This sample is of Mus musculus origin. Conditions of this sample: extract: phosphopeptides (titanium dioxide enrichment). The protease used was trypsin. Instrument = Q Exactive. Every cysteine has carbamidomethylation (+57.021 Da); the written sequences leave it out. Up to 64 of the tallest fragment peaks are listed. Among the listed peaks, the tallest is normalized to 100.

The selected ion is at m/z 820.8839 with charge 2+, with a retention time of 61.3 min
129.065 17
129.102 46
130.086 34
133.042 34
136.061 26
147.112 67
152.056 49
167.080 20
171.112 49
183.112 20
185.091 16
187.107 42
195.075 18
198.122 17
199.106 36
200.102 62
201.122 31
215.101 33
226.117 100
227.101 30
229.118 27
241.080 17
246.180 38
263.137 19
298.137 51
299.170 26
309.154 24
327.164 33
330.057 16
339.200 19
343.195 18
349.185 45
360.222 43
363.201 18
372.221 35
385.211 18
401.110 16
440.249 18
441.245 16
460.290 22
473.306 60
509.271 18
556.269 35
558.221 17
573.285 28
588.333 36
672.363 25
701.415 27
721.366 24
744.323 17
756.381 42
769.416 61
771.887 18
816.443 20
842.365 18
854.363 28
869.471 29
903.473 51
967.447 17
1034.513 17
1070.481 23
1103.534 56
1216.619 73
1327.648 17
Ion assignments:
| m/z | ion |
|---|---|
| 226.117 | internal PQ |
| 1216.619 | y11-H3PO4 |
| 147.112 | y1 |
| 473.306 | y4 |
| 1103.534 | y10-H3PO4 |
| 903.473 | y8 |
| 171.112 | a2 |
| 129.102 | y1-H2O |
| 360.222 | y3 |
| 246.180 | y2 |
| 588.333 | y5 |
| 199.106 | b2 |
| 130.086 | y1-NH3 |
| 327.164 | b3 |
| 201.122 | internal DI-CO |
| 229.118 | internal DI |
| 701.415 | y6 |
| 299.170 | a3 |
| 309.154 | b3-H2O |
| 721.366 | y13-H3PO4²⁺ |
| 1070.481 | b10-H3PO4 |
| 816.443 | y7 |
| 339.200 | internal PQI |
| 343.195 | y3-NH3 |
| 771.887 | parent-H3PO4²⁺ |
| 842.365 | b8-H3PO4 |
| 509.271 | b5-H3PO4 |
| 440.249 | b4 |
| 198.122 | internal PQ-CO |
| 1034.513 | y9 |
Best hit: TPQIS[Phospho]MSDIDLNVK, very high
Calculated mass: 1639.7528 Da
Error: +0.2 ppm
Explained intensity: 53%
Bonds covered: 12 of 13
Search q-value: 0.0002
Neutral mass: 1639.753 Da
Order not fixed by the main ion series: T1-P2